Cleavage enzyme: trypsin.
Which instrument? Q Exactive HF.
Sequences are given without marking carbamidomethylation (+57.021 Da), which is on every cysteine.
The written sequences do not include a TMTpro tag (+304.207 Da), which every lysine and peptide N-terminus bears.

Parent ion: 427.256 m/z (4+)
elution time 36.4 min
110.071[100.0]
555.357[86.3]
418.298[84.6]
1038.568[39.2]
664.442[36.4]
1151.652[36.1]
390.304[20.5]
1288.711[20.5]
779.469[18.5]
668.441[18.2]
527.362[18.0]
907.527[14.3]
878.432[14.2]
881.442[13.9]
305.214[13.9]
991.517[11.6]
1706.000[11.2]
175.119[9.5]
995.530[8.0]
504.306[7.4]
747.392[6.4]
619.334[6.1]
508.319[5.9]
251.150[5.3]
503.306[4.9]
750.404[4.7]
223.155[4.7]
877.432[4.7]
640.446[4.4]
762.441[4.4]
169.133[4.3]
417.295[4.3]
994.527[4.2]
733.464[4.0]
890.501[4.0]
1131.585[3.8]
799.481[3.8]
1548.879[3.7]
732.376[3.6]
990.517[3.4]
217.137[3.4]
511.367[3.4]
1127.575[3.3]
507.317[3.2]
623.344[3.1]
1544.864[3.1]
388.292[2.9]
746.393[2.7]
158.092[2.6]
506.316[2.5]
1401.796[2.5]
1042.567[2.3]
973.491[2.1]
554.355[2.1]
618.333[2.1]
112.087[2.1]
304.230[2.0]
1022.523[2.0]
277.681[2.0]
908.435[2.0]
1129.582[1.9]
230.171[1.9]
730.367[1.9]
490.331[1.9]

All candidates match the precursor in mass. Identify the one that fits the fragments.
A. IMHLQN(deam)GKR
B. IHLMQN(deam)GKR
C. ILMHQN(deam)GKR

B fits best.

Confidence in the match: secure, 99%
Matched peaks: 110.07 immonium H; 112.09 immonium R-NH3; 158.09 y1-NH3; 175.12 y1; 223.16 internal HL-CO; 251.15 internal HL; 305.21 intact tag; 390.30 a1; 418.30 b1; 490.33 internal GK; 527.36 a2; 555.36 b2; 640.45 a3; 664.44 y3; 668.44 b3; 762.44 y4-NH3; 779.47 y4; 799.48 b4; 890.50 y5-NH3; 907.53 y5; 1038.57 y6; 1042.57 b6; 1151.65 y7; 1288.71 y8; 1706.00 precursor